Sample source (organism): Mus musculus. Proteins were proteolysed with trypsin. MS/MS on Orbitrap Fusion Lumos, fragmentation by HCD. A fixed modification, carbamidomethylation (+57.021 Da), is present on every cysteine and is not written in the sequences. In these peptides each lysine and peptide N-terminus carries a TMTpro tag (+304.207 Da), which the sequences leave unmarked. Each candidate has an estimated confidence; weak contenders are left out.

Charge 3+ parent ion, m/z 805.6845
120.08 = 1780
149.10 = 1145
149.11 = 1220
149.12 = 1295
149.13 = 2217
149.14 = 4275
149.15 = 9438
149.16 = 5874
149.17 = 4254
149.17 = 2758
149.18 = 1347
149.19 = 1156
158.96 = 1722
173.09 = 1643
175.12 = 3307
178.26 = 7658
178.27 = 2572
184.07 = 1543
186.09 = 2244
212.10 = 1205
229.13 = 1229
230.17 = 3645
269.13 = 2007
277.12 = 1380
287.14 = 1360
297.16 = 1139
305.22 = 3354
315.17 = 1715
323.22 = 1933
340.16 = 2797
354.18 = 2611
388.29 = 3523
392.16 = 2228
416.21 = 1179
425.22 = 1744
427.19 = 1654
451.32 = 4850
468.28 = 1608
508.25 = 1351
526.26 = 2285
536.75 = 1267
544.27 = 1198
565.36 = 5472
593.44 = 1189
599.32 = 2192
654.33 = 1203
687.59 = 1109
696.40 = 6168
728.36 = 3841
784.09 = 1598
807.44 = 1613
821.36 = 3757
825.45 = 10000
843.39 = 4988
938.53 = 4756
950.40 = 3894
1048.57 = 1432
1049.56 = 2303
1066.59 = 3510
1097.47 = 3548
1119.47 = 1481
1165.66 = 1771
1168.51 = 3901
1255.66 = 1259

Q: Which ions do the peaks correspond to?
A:
y1 +R: 175.12
y7: 821.36
y8 +E: 950.40
y9 +F: 1097.47
y10 +A: 1168.51
b1 +Y: 468.28
b2 +M: 599.32
b3 +E: 728.36
b4 +D: 843.39
b6 +M[+15.9949]E: 1119.47
y2-NH3: 287.14
imm(F): 120.08
cleaved tag: 305.22

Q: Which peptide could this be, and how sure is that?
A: YMEDM[+15.9949]EQAFESCQAAER
Posterior probability: 99%
Other possibilities: none

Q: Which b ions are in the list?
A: b1, b2, b3, b4 and b6.